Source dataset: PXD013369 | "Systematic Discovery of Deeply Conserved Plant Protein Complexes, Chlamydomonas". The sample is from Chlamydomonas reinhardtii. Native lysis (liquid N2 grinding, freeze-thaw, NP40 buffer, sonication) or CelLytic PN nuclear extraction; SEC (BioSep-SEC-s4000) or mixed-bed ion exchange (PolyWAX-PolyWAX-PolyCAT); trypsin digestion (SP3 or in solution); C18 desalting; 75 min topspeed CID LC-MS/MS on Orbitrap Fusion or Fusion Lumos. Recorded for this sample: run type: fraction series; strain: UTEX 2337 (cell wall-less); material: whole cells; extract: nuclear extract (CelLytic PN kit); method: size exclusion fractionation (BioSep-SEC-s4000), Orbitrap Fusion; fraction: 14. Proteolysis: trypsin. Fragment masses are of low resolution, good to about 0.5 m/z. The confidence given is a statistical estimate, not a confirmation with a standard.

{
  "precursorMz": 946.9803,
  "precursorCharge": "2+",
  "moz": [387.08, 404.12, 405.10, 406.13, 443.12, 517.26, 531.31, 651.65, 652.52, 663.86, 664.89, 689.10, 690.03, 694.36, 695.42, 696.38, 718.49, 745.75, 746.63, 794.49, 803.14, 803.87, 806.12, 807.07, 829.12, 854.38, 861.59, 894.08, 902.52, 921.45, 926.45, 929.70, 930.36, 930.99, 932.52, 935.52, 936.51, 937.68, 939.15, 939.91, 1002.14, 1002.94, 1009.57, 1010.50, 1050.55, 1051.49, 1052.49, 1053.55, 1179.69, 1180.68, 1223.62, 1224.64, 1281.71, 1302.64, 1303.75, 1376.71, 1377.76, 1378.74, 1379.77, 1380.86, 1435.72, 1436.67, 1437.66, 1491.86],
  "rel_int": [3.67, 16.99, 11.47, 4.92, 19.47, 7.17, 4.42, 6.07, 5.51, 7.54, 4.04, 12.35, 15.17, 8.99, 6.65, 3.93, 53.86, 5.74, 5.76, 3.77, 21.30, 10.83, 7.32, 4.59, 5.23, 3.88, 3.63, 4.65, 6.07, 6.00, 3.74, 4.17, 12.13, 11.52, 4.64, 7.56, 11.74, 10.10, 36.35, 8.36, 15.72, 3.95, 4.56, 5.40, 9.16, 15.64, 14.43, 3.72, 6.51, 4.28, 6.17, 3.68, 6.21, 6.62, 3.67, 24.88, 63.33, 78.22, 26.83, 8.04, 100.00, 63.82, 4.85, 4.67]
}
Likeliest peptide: C(+57.02)ENLPTKDQLYATIAR (very likely)
Calculated monoisotopic mass: 1891.9462 Da
Explained intensity: 14%
Species: Chlamydomonas reinhardtii
Annotated peaks:
387.08: b3-NH3
404.12: b3
443.12: y4-NH3
517.26: b4
531.31: y5
689.10: y12^2+
694.36: y6
930.36: a8
935.52: y8
1050.55: y9
1376.71: y12